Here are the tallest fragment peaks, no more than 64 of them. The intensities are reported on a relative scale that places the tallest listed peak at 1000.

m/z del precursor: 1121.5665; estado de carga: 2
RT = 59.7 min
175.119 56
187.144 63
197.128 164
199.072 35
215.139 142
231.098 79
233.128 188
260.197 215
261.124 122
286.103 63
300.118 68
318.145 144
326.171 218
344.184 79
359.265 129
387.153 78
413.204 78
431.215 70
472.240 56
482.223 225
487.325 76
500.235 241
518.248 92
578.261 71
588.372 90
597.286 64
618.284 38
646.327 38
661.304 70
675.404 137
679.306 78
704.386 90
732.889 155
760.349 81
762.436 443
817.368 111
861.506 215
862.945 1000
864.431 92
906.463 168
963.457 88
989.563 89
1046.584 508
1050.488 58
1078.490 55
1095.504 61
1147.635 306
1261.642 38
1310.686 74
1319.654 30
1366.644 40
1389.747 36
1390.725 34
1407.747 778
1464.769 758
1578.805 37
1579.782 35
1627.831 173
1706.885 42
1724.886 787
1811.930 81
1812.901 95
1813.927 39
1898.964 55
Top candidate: LTESSPYGPYTGQVSSTQVLK
Confidence: secure, 99%
Modified residues: none
Formula: C99H156N24O35
Calculated monoisotopic mass: 2241.1165 Da
Precursor error: +0.9 ppm
Explained intensity: 87%
Cleavages seen: 18 of 20
From protein: Nuclear exosome regulator NRDE2 (Nrde2, Q80XC6)
Position in protein: 861-881
Species: Mus musculus
Neutral mass: 2241.118 Da
Stretches of unproven order: L1-T2, L20-K21
Interpreted peaks:
| m/z | ion |
|---|---|
| 862.95 | y16^2 |
| 1724.89 | y16 |
| 1407.75 | y13 |
| 1464.77 | y14 |
| 1046.58 | y10 |
| 762.44 | y7 |
| 1147.64 | y11 |
| 500.24 | b5-H2O |
| 326.17 | b3-H2O |
| 260.20 | y2 |
| 861.51 | y8 |
| 233.13 | int. PY-CO |
| 1627.83 | y15 |
| 906.46 | y17^2 |
| 197.13 | b2-H2O |
| 732.89 | y14^2 |
| 318.15 | int. PYG |
| 215.14 | b2 |
| 675.40 | y6 |
| 359.27 | y3 |
| 261.12 | int. PY |
| 817.37 | b8-H2O |
| 518.25 | b5 |
| 588.37 | y5 |
| 704.39 | y13^2 |
| 989.56 | y9 |
| 1811.93 | y17 |
| 760.35 | b7-H2O |
| 344.18 | b3 |
| 231.10 | int. TE |
| 679.31 | int. PYGPYT |
| 413.20 | b4-H2O |
| 487.33 | y4 |
| 1310.69 | y12 |
| 578.26 | int. PYGPY |
| 431.22 | b4 |
| 597.29 | b6-H2O |
| 187.14 | a2 |
| 1095.50 | b10 |
| 1898.96 | y18 |
| 1706.89 | y16-H2O |
| 1389.75 | y13-H2O |
| 1390.73 | y13-NH3 |

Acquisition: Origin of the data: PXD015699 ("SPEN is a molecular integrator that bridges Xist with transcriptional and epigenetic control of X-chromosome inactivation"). Organism of origin: Mus musculus. The sample: material: nuclear extract; extract: GFP-trap immunoprecipitate. The protein sample was treated with trypsin for digestion. Note that the data were acquired on Q Exactive HF-X with HCD fragmentation.